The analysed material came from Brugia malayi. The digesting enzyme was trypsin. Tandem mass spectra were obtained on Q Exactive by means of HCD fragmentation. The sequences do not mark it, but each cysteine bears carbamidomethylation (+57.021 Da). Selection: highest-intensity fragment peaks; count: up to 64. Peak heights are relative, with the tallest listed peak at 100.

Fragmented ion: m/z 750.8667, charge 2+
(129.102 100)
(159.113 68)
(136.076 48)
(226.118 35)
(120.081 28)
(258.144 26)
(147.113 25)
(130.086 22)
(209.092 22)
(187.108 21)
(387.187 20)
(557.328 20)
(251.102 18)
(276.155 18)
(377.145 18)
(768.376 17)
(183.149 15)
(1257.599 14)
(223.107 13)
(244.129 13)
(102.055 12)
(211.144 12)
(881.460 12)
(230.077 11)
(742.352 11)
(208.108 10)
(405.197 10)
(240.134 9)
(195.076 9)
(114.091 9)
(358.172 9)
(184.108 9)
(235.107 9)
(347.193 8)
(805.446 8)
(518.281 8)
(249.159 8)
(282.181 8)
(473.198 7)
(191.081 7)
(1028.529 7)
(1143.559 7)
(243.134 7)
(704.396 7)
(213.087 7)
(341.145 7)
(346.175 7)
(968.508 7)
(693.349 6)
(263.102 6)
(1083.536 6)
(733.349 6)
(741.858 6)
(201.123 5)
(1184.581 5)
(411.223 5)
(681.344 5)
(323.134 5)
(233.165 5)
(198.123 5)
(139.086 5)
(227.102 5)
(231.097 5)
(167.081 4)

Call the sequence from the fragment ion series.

Neutral mass 1499.719 Da (precursor m/z 750.8667, 2+).

y fragments, read from the C-terminus, starting with one water and one proton (19.018):
y1 147.113: +128.095 = K
y2 276.155: +129.042 = E
y3 405.197: +129.042 = E
y4 518.281: +113.084 = L/I
y5 681.344: +163.063 = Y
y6 768.376: +87.032 = S
y7 881.460: +113.084 = L/I
y8 1028.529: +147.069 = F
y9 1143.559: +115.030 = D
y10 1257.599: +114.040 = N
Last y ion to whole peptide (MH+): 243.13 = a gap, perhaps D + K, or R + S

Here is the b series, read from the N-terminus and starting from a proton (1.007):
b2 244.129: +243.122 = a gap, perhaps D + K, or R + S
b3 358.172: +114.043 = N
b4 473.198: +115.026 = D
b6 733.349: +260.151 = a gap, perhaps F + L/I

Together the steps give [243.122 Da]NDFLSYLEEK, with each open stretch written as its mass. Read L as L or I.

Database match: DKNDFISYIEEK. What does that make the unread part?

DK accounts for the 243.122 gap (calc. 243.122).
The whole peptide comes to 1499.714 Da, against 1499.719 measured.

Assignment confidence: 99%
Matched peaks: y1-18 = 129.102; imm Y = 136.076; b2-18 = 226.118; imm F = 120.081; y2-18 = 258.144; y1 = 147.113; y1-17 = 130.086; y3-18 = 387.187; int SY = 251.102; y2 = 276.155; int NDF = 377.145; y6 = 768.376; y10 = 1257.599; int SY-28 = 223.107; b2 = 244.129; imm E = 102.055; y7 = 881.460; int ND = 230.077; p-17^2 = 742.352; y3 = 405.197; b3 = 358.172; int DF-28 = 235.107; y4 = 518.281; b4 = 473.198; y8 = 1028.529; y9 = 1143.559; int IE = 243.134; b3-17 = 341.145; y11^2 = 693.349; int DF = 263.102; b6 = 733.349; p-18^2 = 741.858; int IS = 201.123; y5 = 681.344; b2-17 = 227.102